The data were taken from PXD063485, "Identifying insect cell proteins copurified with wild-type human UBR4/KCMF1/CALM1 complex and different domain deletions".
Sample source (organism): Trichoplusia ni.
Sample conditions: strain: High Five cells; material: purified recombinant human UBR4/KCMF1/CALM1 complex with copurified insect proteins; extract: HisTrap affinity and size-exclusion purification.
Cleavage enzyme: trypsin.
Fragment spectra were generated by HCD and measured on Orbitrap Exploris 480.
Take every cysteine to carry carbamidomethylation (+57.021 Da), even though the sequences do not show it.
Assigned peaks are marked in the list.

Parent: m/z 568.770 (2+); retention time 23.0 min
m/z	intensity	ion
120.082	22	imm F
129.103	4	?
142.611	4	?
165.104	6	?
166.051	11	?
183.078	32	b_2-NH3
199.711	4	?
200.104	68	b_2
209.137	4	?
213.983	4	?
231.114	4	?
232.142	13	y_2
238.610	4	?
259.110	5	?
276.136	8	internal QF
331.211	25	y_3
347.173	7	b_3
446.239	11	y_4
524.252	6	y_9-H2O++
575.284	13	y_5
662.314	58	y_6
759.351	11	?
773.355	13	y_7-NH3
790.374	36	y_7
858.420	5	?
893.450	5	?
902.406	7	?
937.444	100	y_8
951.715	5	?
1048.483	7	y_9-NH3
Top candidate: AQFQSEDVGR
Probability: 99%
Alternatives: n/a
Modifications: none
Share of listed intensity explained: 84%
Bonds covered: 7 of 9
Protein: Spectrin beta chain, non-erythrocytic 1 isoform X1 (LOC113507246, A0A7E5WZP3)
Taxon: Trichoplusia ni
Precursor neutral mass: 1135.525 Da